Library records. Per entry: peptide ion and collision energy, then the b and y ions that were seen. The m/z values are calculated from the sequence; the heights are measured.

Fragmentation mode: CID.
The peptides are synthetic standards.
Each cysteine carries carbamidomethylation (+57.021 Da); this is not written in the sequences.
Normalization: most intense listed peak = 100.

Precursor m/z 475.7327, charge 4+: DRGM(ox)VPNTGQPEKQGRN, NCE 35
133.061	1	y1
145.085	1	y2++
165.082	1	b3++
201.450	1	y5+++
238.600	4	b4++
244.465	1	y6+++
272.135	1	b2
276.816	1	y7+++
288.134	12	b5++
301.672	1	y5++
319.502	1	y8+++
329.157	3	b3
336.660	6	b6++
338.509	1	y9+++
346.183	1	y3
366.193	2	y6++
372.191	1	y10+++
393.682	4	b7++
410.206	1	y11+++
442.557	100	y12+++
444.206	10	b8++
476.192	2	b4
476.230	2	b13+++
507.260	10	y9++
536.746	1	b10++
537.923	1	b15+++
543.599	1	y15+++
557.784	12	y10++
575.261	57	b5
585.272	1	b11++
589.957	3	b16+++
595.632	1	y16+++
602.337	1	y5
614.805	11	y11++
663.331	33	y12++
672.313	1	b6
712.866	1	y13++
713.841	1	b13++
731.379	1	y6
777.870	1	b14++
786.356	1	b7
786.383	1	y14++
806.381	1	b15++
828.432	1	y7
887.404	1	b8
944.425	1	b9
956.491	1	y8
1013.512	1	y9
1072.484	1	b10

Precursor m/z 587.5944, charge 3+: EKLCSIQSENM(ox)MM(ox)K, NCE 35
213.098	1	y3++
258.145	5	b2
266.133	1	b4++
294.148	14	y2
309.649	2	b5++
343.637	33	y5++
366.191	9	b6++
371.229	5	b3
408.158	9	y6++
425.189	18	y3
430.221	31	b7++
451.674	65	y7++
473.737	14	b8++
515.704	86	y8++
531.260	25	b4
538.258	50	b9++
572.224	36	y4
572.246	36	y9++
595.280	2	b10++
615.762	30	y10++
618.292	8	b5
668.797	11	b11++
686.267	86	y5
695.777	14	y11++
731.376	46	b6
734.317	9	b12++
752.319	20	y12++
807.835	63	b13++
815.310	28	y6
816.367	13	y13++
859.434	17	b7
902.342	100	y7
946.466	3	b8
1030.400	20	y8
1075.509	3	b9
1189.552	1	b10
1467.628	1	b12

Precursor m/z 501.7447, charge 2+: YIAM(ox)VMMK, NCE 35
147.113	1	y1
277.155	21	b2
278.153	7	y2
328.152	1	y5++
348.192	2	b3
363.671	1	y6++
409.194	3	y3
420.213	1	y7++
495.227	1	b4
508.262	1	y4
594.296	2	b5
655.298	4	y5
725.336	5	b6
726.335	100	y6
839.419	2	y7
856.377	5	b7